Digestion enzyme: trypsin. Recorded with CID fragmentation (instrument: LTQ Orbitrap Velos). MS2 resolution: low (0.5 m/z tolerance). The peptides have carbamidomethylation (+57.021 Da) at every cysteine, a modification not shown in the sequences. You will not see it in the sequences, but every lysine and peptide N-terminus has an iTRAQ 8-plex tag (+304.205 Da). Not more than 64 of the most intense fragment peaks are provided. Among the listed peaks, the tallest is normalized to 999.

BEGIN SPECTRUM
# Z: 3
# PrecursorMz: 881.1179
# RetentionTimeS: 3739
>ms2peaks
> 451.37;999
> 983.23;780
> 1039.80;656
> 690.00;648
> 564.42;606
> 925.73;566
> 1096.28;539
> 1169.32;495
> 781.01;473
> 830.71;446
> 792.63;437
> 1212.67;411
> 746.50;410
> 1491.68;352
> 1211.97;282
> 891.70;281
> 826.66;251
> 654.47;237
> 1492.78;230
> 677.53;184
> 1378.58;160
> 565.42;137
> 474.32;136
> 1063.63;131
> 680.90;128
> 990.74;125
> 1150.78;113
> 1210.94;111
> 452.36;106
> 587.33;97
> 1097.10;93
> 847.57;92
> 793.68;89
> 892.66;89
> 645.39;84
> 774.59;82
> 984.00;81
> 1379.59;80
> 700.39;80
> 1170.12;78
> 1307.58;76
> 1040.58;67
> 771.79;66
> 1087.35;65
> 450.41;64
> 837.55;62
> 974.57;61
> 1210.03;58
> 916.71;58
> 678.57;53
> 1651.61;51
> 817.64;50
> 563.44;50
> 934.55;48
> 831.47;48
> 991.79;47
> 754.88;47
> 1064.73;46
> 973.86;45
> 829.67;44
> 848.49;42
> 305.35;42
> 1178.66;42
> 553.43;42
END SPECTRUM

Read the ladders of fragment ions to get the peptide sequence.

Precursor (3+) at m/z 881.1179: neutral mass 2640.332 Da.

y series, read from the C-terminus, beginning at water plus a proton (19.018):
y1 451.37: +432.35 = K(+304.21)
y2 564.42: +113.05 = L/I
y3 677.53: +113.11 = L/I
y4 792.63: +115.10 = D
y5 891.70: +99.07 = V
y6 990.74: +99.04 = V
y7 1150.78: +160.04 = C(+57.02)
From: last y ion; to: whole peptide (MH+); difference: 1490.56 = an unresolved gap

We read the b series from the N-terminus, starting from a proton (1.007):
b2 553.43: +552.42 = tentatively F + T, or M(+15.99) + T, after taking off the terminal +304.21, order unknown
b3 700.39: +146.96 = tentatively F, or M(+15.99)
b4 847.57: +147.18 = F
b5 934.55: +86.98 = S
b6 1063.63: +129.08 = E
b7 1178.66: +115.03 = D
b8 1307.58: +128.92 = E
b9 1378.58: +71.00 = A
b10 1491.68: +113.10 = L/I
b11 1651.61: +159.93 = C(+57.02)

Putting the steps together: <552.42><146.96>FSEDEALCVVDLLK. This is not a full sequence. L stands for leucine or isoleucine, which have the same mass.

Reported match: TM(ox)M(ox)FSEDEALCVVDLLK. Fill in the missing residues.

(itraq8)-TM(ox) weighs 552.288, for the gap of 552.42.
M(ox) weighs 147.035, for the gap of 146.96.
Whole peptide: calculated 2640.331 Da, measured 2640.332.

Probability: 99%
Annotation: 451.37 is y1, 452.36 is y1 M+1, 553.43 is b2, 564.42 is y2, 565.42 is y2 M+1, 645.39 is b8-H2O 2+, 654.47 is b8 2+, 677.53 is y3, 678.57 is y3 M+1, 680.90 is b9-H2O 2+, 690.00 is b9 2+, 700.39 is b3, 746.50 is b10 2+, 774.59 is y4-H2O, 781.01 is y11-H2O 2+, 792.63 is y4, 793.68 is y4 M+1, 817.64 is b11-H2O 2+, 826.66 is b11 2+, 847.57 is b4, 848.49 is b4 M+1, 891.70 is y5, 892.66 is y5 M+1, 925.73 is b13 2+, 934.55 is b5, 983.23 is b14 2+, 990.74 is y6, 991.79 is y6 M+1, 1039.80 is b15 2+, 1063.63 is b6, 1064.73 is b6 M+1, 1096.28 is b16 2+, 1150.78 is y7, 1178.66 is b7, 1307.58 is b8, 1378.58 is b9, 1379.59 is b9 M+1, 1491.68 is b10, 1492.78 is b10 M+1, 1651.61 is b11